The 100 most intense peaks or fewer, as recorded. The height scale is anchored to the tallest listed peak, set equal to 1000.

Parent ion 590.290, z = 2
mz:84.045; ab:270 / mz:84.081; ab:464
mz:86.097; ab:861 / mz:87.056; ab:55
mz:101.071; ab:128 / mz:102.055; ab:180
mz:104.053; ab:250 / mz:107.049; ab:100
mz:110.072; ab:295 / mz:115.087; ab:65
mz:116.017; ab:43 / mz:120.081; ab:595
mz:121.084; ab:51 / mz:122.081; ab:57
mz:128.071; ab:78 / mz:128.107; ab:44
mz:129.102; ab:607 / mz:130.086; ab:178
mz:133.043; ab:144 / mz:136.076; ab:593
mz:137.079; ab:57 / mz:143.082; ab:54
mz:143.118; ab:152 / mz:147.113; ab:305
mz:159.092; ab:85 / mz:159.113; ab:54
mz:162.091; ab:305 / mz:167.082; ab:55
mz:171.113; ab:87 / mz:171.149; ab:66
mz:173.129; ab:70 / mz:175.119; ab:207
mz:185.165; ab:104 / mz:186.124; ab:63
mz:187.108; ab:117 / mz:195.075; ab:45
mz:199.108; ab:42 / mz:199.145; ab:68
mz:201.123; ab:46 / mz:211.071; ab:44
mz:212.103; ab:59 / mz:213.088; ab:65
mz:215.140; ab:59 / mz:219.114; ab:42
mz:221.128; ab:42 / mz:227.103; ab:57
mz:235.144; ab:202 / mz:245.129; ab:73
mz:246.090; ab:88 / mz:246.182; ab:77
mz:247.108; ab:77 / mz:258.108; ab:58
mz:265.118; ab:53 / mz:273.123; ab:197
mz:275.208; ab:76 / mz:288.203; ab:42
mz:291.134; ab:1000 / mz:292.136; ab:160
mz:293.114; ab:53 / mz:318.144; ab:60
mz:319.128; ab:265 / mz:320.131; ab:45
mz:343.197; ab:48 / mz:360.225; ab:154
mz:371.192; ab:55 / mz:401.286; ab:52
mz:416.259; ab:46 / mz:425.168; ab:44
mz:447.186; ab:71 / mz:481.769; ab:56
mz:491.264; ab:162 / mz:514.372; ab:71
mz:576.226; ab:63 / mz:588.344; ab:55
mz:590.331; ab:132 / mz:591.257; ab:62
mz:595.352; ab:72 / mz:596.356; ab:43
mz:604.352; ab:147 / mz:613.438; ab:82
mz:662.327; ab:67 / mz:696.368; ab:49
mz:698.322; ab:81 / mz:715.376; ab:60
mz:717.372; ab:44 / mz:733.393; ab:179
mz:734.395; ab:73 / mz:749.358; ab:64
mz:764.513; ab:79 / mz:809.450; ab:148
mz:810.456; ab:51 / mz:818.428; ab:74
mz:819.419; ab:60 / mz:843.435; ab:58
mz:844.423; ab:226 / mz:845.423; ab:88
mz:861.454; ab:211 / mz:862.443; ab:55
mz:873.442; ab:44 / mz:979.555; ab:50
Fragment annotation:
y1: 147.113
y2: 246.182
y3: 360.225
y4: 491.264
y5: 604.352
y6: 733.393
y7: 861.454
b2: 319.128
b3: 447.186
b4: 576.226
y1-18: 129.102
y1-17: 130.086
y3-17: 343.197
y6-18: 715.376
y7-18: 843.435
y7-17: 844.423
a1: 128.071
a2: 291.134
internal-QEL: 371.192
immonium E-18: 84.045
immonium K-17: 84.081
immonium L/I: 86.097
immonium N: 87.056
immonium Q: 101.071
immonium E: 102.055
immonium M: 104.053
immonium Y: 136.076
immonium Y 13C: 137.079
a2 13C: 292.136
b2 13C: 320.131
y6 13C: 734.395
y7-17 13C: 845.423
Best hit: [+26.0157]-EYQELMNVK - fairly confident, 90%
Modifications: an acetaldehyde adduct on the N-terminus
Calculated monoisotopic mass: 1178.5642 Da
Matched intensity: 55%
Bonds covered: 7 of 8
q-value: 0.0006
Observed mass: 1178.565 Da
Order not fixed by the main ion series: E1-Y2

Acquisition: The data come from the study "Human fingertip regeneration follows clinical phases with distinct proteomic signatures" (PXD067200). Sample from Homo sapiens. Conditions of this sample: material: wound fluid; clinical group: fingertip amputation wound; treatment: silicone finger cap. Protein cleavage by trypsin. The instrument was Q Exactive HF.